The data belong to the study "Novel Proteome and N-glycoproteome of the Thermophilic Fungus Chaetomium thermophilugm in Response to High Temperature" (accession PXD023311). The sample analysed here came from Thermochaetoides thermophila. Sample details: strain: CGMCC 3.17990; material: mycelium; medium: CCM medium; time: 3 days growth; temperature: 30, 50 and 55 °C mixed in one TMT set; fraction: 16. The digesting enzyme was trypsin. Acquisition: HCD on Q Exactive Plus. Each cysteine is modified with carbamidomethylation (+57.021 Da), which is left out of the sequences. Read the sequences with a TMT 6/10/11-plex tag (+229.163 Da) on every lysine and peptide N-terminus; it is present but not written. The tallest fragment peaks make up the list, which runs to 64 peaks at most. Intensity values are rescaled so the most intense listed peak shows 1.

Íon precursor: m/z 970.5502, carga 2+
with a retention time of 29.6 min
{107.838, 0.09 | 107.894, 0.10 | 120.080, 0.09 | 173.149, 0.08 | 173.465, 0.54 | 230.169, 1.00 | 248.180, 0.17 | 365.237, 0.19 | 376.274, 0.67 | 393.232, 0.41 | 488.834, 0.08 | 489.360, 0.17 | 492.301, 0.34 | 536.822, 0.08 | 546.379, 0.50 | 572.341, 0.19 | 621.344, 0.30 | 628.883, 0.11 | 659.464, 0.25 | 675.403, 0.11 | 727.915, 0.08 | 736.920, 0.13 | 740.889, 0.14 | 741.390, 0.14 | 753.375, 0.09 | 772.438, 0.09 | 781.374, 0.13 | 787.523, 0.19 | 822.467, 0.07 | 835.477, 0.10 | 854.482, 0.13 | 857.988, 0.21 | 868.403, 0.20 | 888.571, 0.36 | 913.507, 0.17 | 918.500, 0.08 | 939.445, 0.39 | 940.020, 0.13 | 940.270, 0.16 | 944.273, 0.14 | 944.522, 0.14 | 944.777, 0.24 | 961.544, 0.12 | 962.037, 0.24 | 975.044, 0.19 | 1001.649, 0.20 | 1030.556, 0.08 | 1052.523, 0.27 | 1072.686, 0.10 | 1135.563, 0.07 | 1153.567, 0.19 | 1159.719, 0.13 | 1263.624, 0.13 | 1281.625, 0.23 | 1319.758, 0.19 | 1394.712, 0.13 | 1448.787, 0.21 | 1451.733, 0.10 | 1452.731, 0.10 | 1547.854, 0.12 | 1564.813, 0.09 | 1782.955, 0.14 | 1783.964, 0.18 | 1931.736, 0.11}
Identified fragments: {"intact tag": 230.17, "y1": 376.27, "y3": 546.38, "b1": 393.23, "b6": 939.45, "y6": 888.57, "b2": 492.30, "b3": 621.34, "b7": 1052.52, "y4": 659.46, "parent-NH3^2": 962.04, "b9": 1281.63, "y11": 1448.79, "y7": 1001.65, "b5": 868.40, "y5": 787.52, "y10": 1319.76, "a1": 365.24, "b8": 1153.57, "y2": 489.36, "y9": 1159.72, "b9-H2O": 1263.62, "b10": 1394.71, "b4": 781.37, "parent-H2O^2": 961.54, "y12": 1547.85, "b11 M+1": 1452.73, "y8": 1072.69, "b11": 1451.73, "b12": 1564.81, "a4": 753.38, "b8-H2O": 1135.56}
ID: YVECSALTQLGLK 99%
Modified residues: only the fixed ones | Theoretical neutral mass: 1939.0854 Da | Precursor mass error: +0.2 ppm | Matched intensity: 64% | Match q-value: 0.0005 | Source protein: GTPase rac-like protein (CTHT_0013050, G0S1B9) | Taxon: Chaetomium thermophilum | Neutral mass: 1939.086 Da